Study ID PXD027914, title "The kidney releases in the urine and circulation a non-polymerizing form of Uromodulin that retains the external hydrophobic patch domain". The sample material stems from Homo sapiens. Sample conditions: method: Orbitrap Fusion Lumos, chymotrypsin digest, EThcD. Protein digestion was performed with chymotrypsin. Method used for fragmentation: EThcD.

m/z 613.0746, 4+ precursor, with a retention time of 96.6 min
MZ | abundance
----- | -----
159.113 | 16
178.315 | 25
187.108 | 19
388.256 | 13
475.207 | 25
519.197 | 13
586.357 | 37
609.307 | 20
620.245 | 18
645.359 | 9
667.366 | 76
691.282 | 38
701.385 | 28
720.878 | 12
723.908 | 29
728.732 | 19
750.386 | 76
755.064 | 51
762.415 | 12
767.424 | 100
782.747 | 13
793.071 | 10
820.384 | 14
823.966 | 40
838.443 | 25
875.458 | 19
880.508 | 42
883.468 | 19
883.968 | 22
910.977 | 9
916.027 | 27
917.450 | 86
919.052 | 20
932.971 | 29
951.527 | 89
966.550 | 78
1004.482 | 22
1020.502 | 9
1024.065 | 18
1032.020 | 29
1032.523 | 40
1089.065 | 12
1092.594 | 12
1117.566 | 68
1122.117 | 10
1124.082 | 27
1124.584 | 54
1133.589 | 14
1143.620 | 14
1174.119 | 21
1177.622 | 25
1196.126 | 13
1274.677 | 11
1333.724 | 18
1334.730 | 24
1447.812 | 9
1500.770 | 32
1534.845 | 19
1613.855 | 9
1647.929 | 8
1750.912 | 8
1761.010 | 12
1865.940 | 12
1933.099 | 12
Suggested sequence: SVAITPDHLEPRLSIIATDHTY
Assignment confidence: 0.99
Mods: none | Elemental formula: C109H173N29O35 | Calculated mass: 2448.2649 Da | Share of listed intensity explained: 85% | Cleavages seen: 18 of 21 | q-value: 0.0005 | Organism: Homo sapiens | Precursor neutral mass: 2448.269 Da
Assignments: 159.113 a2 | 187.108 b2 | 388.256 c4 | 519.197 z4 | 586.357 c6 | 620.245 z5 | 667.366 c12 2+ | 691.282 z6 | 701.385 c7 | 723.908 c13 2+ | 728.732 c20 3+ | 750.386 z13 2+ | 755.064 y20 3+ | 762.415 c21 3+ | 767.424 c14 2+ | 782.747 z21 3+ | 820.384 y7 | 823.966 c15 2+ | 838.443 c8 | 875.458 z15 2+ | 880.508 c16 2+ | 883.468 y15 2+ | 883.968 y15 2+ isotope | 916.027 c17 2+ | 917.450 z8 | 932.971 z16 2+ | 951.527 c9 | 966.550 c18 2+ | 1004.482 z9 | 1020.502 y9 | 1024.065 c19 2+ | 1032.020 z18 2+ | 1032.523 z18 2+ isotope | 1092.594 c20 2+ | 1117.566 z10 | 1124.082 z20 2+ | 1124.584 z20 2+ isotope | 1133.589 y10 | 1177.622 c11 | 1274.677 z11+H | 1333.724 c12 | 1334.730 c12 isotope | 1500.770 z13+H | 1613.855 z14+H | 1750.912 z15+H | 1865.940 z16+H